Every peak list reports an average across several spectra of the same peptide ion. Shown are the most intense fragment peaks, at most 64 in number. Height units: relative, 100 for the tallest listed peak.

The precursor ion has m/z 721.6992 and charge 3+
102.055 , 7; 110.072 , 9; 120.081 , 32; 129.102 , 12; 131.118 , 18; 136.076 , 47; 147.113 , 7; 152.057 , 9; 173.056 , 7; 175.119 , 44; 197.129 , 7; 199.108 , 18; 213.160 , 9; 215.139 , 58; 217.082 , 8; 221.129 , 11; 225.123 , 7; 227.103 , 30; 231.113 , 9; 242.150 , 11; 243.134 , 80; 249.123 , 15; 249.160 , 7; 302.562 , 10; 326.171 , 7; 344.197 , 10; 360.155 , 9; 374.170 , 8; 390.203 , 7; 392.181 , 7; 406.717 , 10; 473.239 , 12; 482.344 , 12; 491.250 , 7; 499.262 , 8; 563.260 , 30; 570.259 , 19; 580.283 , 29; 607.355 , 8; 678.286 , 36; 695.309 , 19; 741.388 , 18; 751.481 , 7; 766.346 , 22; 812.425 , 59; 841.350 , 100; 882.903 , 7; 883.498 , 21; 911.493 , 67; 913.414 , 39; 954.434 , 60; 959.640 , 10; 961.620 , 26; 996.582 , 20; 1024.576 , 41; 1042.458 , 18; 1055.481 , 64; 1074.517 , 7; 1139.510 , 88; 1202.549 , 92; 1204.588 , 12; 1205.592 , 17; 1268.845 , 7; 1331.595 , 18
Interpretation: IRNDIEAVLPEFADYNQR (confident)
Theoretical neutral mass: 2162.0756 Da | Backbone bonds with an ion: 11 of 17 | Source protein: Protein YdeP (ydeP, P77561)
Peaks accounted for: 1139.51: y(9), 243.13: internal IE, 911.49: b(8), 812.43: b(7), 215.14: internal IE-CO, 136.08: imm(Y), 175.12: y(1), 1024.58: b(9), 913.41: y(7), 678.29: y(5)-NH3, 120.08: imm(F), 227.10: internal PE, 563.26: y(4)-NH3, 580.28: y(4), 766.35: y(6), 883.50: a(8), 996.58: a(9), 570.26: y(9)++, 695.31: y(5), 199.11: internal PE-CO, 1042.46: y(8), 741.39: b(6), 406.72: b(7)++, 213.16: internal VL, 374.17: internal PEF, 499.26: b(4), 225.12: internal IE-H2O, 102.06: imm(E)

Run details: Species of origin: Escherichia coli. Dissociation method: HCD.